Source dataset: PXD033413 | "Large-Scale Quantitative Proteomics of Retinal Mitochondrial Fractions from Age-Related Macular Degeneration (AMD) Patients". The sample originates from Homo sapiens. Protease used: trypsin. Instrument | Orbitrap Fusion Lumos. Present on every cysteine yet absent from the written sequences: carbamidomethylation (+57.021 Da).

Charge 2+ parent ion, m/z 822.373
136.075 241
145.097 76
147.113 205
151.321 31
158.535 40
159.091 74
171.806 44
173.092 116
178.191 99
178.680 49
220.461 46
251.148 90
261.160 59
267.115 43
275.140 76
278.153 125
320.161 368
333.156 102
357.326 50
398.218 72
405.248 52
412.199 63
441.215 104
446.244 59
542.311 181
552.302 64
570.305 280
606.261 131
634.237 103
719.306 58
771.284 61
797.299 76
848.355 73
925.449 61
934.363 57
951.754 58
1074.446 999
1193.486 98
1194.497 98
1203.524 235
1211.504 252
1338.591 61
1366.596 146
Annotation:
* 136.075 = immonium Y
* 145.097 = a2
* 147.113 = y1
* 173.092 = b2
* 251.148 = LH internal
* 261.160 = FL internal
* 278.153 = y2
* 320.161 = b3
* 398.218 = FLH internal
* 441.215 = y3
* 542.311 = a5
* 570.305 = b5
* 606.261 = y9^2+
* 634.237 = PEEYD internal
* 719.306 = y5
* 797.299 = PEEYDY internal
* 848.355 = y6
* 925.449 = b8
* 1074.446 = y8
* 1193.486 = y9-18
* 1194.497 = y9-18 isotope
* 1203.524 = b10
* 1211.504 = y9
* 1366.596 = b11
Suggested sequence: TAFLHPEEYDYMK
How sure: firm, 99%
PTMs: none
Formula: C76H106N16O23S
Theoretical neutral mass: 1642.7337 Da
Bonds covered: 9 of 12
Species: Homo sapiens
Neutral mass: 1642.731 Da
Order not fixed by the main ion series: T1-A2, P6-E7, Y9-D10